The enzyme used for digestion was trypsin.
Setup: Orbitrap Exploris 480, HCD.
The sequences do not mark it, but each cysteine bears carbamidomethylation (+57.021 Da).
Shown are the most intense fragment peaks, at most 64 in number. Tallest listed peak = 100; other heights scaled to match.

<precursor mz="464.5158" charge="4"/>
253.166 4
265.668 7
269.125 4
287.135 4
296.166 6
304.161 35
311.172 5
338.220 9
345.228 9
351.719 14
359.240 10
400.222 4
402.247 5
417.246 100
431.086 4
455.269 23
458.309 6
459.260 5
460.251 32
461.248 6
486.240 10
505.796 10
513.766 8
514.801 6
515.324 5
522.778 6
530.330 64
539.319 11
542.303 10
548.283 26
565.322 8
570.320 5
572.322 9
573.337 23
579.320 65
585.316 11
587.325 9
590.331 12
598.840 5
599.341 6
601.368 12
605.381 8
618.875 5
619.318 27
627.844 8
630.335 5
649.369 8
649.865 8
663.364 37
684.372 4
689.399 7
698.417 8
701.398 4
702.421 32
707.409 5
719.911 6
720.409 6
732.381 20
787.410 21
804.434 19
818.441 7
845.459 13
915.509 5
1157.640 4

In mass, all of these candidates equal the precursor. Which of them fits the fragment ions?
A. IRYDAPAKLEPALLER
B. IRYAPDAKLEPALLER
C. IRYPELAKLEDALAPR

A, that is, IRYDAPAKLEPALLER. Looking at matched b and y ions, we get 17 for A, 14 for B and 2 for C.

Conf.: 99%
Fragment annotation: 417.246 y(3)+, 579.320 b(10)++, 530.330 y(4)+, 663.364 b(12)++, 304.161 y(2)+, 619.318 b(5)+, 548.283 b(4)+, 787.410 b(7)+, 601.368 y(5)+, 539.319 int PAKLE, 505.796 b(9)-H2O++, 698.417 y(6)+, 627.844 b(11)++, 265.668 y(4)++, 514.801 b(9)++, 720.409 b(13)++ iso1, 719.911 b(13)++, 915.509 b(8)+, 570.320 b(10)-H2O++, 618.875 y(11)++, 287.135 y(2)-NH3+, 253.166 b(2)-NH3+, 400.222 y(3)-NH3+, 1157.640 b(10)+